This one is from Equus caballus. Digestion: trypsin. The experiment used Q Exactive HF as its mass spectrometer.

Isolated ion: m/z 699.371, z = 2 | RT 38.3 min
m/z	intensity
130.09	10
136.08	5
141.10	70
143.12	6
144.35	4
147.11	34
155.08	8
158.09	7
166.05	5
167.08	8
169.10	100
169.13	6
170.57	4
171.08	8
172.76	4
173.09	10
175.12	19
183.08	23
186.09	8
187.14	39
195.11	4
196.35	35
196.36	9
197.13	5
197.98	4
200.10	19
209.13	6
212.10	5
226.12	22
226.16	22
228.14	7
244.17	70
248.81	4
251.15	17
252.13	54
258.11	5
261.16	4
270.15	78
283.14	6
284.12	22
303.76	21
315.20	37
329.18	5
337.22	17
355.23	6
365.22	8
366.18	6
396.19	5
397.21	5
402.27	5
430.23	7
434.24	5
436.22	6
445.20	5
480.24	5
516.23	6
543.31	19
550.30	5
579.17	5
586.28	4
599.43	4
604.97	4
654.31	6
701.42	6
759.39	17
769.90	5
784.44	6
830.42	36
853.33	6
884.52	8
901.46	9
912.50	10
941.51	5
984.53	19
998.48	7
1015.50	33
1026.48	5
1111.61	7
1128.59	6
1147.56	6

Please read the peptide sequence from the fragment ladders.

The 2+ precursor at m/z 699.371 corresponds to a neutral mass of 1396.727 Da.

y series from the C-terminal end, starting value H2O + H+ (19.018):
y1 147.11: +128.09 = K
y2 244.17: +97.06 = P
y3 315.20: +71.03 = A
y4 430.23: +115.03 = D
y5 543.31: +113.08 = L/I
y7 759.39: +216.08 = a gap that may be D + T, or E + S (this step gives no order)
y8 830.42: +71.03 = A
y9 901.46: +71.04 = A
y10 1015.50: +114.04 = N
y11 1128.59: +113.09 = L/I
End of the y ladder to MH+: 269.14 = a gap, not read here

b-ion series, N-terminus onward, starting at 1.007 (a proton):
b2 169.10: +168.09 = a gap that may be A + P (this step gives no order)
b3 270.15: +101.05 = T

From these steps alone: <gap 168.09>TLNAA<gap 216.08>LDAPK. Any L could be I.

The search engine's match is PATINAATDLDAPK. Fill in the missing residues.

168.09 = PA (calculated 168.090)
216.08 = TD (calculated 216.075)
The whole peptide comes to 1396.720 Da, against 1396.727 measured.

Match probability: 99%
Peak assignments:
  130.09 y1-17
  141.10 a2
  147.11 y1
  155.08 AT-18 internal
  158.09 NA-28 internal
  169.10 b2
  173.09 AT internal
  186.09 NA internal
  226.16 y2-18
  228.14 IN internal
  244.17 y2
  252.13 b3-18
  270.15 b3
  284.12 DAP internal
  315.20 y3
  329.18 TIN internal
  365.22 b4-18
  397.21 LDAP internal
  430.23 y4
  445.20 TDLD internal
  480.24 b5-17
  543.31 y5
  550.30 b6-18
  759.39 y7
  830.42 y8
  901.46 y9
  998.48 y10-17
  1015.50 y10
  1128.59 y11